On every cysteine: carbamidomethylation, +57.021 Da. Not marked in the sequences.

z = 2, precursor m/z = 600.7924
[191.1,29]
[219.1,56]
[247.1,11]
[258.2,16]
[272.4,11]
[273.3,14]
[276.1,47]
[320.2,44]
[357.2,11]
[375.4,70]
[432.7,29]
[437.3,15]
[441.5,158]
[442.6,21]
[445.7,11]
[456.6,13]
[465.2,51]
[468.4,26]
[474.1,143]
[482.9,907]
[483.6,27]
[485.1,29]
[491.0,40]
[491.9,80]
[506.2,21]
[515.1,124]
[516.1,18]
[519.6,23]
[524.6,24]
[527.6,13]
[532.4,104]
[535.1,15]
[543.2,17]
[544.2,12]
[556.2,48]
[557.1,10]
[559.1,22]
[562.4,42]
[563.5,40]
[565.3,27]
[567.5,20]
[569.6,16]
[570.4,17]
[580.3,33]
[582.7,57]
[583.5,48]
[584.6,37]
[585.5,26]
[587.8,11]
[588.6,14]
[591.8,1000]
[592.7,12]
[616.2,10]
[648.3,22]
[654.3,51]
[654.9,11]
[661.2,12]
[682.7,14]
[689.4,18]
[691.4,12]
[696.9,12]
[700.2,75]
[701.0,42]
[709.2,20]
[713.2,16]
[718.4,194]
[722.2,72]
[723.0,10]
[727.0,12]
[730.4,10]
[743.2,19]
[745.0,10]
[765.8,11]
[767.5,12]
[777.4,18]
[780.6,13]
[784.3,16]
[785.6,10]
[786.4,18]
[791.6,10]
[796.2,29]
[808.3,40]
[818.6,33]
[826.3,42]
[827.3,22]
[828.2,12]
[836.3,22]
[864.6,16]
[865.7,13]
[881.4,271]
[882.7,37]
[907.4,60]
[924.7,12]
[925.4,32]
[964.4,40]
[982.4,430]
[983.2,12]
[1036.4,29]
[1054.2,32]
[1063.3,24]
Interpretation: AFTYDEVVEK
Estimated confidence: 0.99
Modified residues: none; Theoretical neutral mass: 1199.5710 Da; Error: -0.6 ppm; Share of listed intensity explained: 67%; Measured neutral mass: 1199.570 Da; Order not shown by the fragments: A1-F2, D5-E6, E9-K10
Labelled peaks: 591.8 -> precursor-18(2+); 482.9 -> y8-18(2+) or b4; 982.4 -> y8; 881.4 -> y7; 718.4 -> y6; 441.5 -> y7(2+); 474.1 -> y4; 700.2 -> y6-18; 375.4 -> y3; 907.4 -> b8-18; 219.1 -> b2; 465.2 -> b4-18; 276.1 -> y2; 320.2 -> b3; 826.3 -> b7; 964.4 -> y8-18; 808.3 -> b7-18; 580.3 -> b5-18; 925.4 -> b8; 191.1 -> a2; 1036.4 -> b9-18; 827.3 -> b7+i; 709.2 -> b6-18; 983.2 -> y8+i

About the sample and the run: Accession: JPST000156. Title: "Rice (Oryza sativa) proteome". The sample was prepared from Oryza sativa. Experimental condition: material: undifferentiated cultured cells; extract: tryptic digest. Protease used: trypsin. The mass spectrometer used for acquisition was LTQ Orbitrap. Fragment masses are of low resolution, good to about 0.5 m/z.